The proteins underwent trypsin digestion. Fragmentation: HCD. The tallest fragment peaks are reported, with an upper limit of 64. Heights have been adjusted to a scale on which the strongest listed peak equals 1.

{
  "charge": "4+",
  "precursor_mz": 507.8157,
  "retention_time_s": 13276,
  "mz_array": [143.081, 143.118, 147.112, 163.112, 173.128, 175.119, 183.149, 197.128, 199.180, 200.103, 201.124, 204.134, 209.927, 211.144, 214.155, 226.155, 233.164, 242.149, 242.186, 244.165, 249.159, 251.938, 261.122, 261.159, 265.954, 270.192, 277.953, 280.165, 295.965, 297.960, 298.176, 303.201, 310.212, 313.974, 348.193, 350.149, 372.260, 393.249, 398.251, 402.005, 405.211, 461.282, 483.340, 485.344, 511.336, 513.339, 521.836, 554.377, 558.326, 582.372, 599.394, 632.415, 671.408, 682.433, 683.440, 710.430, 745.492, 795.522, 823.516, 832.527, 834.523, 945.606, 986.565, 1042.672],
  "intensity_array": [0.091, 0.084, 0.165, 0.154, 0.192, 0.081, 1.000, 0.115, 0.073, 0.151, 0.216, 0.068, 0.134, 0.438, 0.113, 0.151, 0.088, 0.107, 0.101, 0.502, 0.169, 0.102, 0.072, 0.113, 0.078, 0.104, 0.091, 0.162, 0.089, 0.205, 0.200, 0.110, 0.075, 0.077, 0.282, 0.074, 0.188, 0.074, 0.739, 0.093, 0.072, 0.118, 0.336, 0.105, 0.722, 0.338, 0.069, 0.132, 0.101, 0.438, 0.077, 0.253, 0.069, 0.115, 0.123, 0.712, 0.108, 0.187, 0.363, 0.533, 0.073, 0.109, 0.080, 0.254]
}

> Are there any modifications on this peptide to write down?
None.

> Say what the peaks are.
147.112 = y1, 244.165 = y2, 372.260 = y3, 485.344 = y4, 632.415 = y5, 745.492 = y6, 832.527 = y7, 945.606 = y8, 1042.672 = y9, 521.836 = y9++, 270.192 = b2, 398.251 = b3, 511.336 = b4, 582.372 = b5, 710.430 = b6, 823.516 = b7, 986.565 = b8, 226.155 = y2-H2O, 483.340 = a4, 554.377 = a5, 682.433 = a6, 795.522 = a7, 173.128 = IS-CO internal, 183.149 = PI-CO internal, 200.103 = AQ internal, 201.124 = IS internal, 211.144 = PI internal, 214.155 = LQ-CO internal, 233.164 = IF-CO internal, 242.149 = LQ internal, 242.186 = IK internal, 261.122 = YP internal, 261.159 = IF internal, 280.165 = PIS-H2O internal, 298.176 = PIS internal, 348.193 = SIF internal, 405.211 = QLY internal, 558.326 = PISIF internal, 671.408 = PISIFI internal

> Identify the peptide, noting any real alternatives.
RLQIAQLYPISIFIKPK (confidence 99%)

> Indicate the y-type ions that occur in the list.
y1, y2, y3, y4, y5, y6, y7, y8 and y9.